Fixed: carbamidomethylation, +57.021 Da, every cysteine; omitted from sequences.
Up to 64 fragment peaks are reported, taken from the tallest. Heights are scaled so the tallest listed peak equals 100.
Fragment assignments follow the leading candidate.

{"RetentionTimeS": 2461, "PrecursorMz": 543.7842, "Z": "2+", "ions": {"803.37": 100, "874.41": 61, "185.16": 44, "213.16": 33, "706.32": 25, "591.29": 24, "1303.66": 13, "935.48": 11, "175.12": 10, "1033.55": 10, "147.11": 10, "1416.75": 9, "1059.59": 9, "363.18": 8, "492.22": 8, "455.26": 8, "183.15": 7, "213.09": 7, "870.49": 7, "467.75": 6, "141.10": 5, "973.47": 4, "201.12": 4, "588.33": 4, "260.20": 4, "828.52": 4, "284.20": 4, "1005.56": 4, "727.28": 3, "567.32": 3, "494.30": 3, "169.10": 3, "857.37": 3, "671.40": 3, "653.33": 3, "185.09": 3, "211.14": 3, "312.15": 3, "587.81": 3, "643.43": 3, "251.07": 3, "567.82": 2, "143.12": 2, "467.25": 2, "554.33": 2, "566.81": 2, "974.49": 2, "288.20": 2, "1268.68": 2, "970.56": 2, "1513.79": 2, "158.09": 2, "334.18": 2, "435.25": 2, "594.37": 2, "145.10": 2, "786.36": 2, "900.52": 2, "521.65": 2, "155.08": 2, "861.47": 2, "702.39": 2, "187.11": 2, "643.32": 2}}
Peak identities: 141.10 (int(AP-28)) | 158.09 (y1-17) | 169.10 (int(AP)) | 175.12 (y1) | 185.09 (int(PD-28)) | 185.16 (a2) | 213.09 (int(PD)) | 213.16 (b2) | 284.20 (b3) | 312.15 (int(PDV)) | 363.18 (y3) | 492.22 (y4) | 591.29 (y5) | 706.32 (y6) | 803.37 (y7) | 874.41 (y8) | 973.47 (y9)
Potential peptides:
#1 LVAPDVEGMR: 0.99
Mods: none
Matched intensity: 66%
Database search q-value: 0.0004
Protein match: Zinc finger protein 185 (ZNF185, O15231)
Residues: 296-305
Organism: Homo sapiens
Order not fixed by the main ion series: G8-M9

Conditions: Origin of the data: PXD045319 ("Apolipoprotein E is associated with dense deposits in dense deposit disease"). Sample organism: Homo sapiens. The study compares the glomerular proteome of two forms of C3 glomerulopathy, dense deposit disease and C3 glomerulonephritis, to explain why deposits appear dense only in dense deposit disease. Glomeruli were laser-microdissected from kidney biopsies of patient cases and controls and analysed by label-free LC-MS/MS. Experimental condition: material: laser-microdissected glomeruli (FFPE kidney biopsy); clinical group: C3 glomerulonephritis. The proteins were cleaved with trypsin.